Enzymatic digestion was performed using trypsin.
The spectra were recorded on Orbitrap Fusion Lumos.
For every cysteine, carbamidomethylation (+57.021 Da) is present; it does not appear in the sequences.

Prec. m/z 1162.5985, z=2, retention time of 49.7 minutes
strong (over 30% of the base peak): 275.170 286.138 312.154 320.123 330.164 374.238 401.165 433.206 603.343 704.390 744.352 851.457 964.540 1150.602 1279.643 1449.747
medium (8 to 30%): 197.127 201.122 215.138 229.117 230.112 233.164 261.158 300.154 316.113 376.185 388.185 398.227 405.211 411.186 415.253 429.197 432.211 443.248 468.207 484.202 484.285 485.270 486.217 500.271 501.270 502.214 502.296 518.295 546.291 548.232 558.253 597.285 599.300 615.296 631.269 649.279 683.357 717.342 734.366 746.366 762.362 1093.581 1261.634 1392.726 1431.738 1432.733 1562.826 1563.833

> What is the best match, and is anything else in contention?
1) LTDLGDFIGIEGELFTTQVGAK (99%)

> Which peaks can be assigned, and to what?
1449.747 [y14]; 330.164 [b3]; 704.390 [y7]; 603.343 [y6]; 851.457 [y8]; 1279.643 [y12]; 275.170 [y3]; 1150.602 [y11]; 374.238 [y4]; 312.154 [b3-H2O]; 286.138 [DLG internal]; 433.206 [LGDF internal]; 964.540 [y9]; 401.165 [DLGD internal]; 744.352 [b7-H2O]; 320.123 [GDF internal]; 762.362 [b7]; 502.296 [y5]; 597.285 [b6-H2O]; 229.117 [DL internal]; 615.296 [b6]; 201.122 [y2-NH3]; 261.158 [FI internal]; 1563.833 [y15 isotope]; 1562.826 [y15]; 485.270 [y5-NH3]; 233.164 [FI-CO internal]; 197.127 [b2-H2O]; 300.154 [GIE internal]; 215.138 [b2]; 1392.726 [y13]; 1261.634 [y12-H2O]; 415.253 [a4]; 500.271 [b5]; 1432.733 [y14-NH3]; 316.113 [EGE internal]; 429.197 [IEGE internal]; 1431.738 [y14-H2O]; 376.185 [DFI internal]; 734.366 [a7]; 230.112 [TQ internal]; 443.248 [b4]; 1093.581 [y10]

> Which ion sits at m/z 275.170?
mz=275.170; ion=y3; description=the last 3 residues (GAK), charge 1+

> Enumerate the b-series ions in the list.
b2, b3, b4, b5, b6 and b7.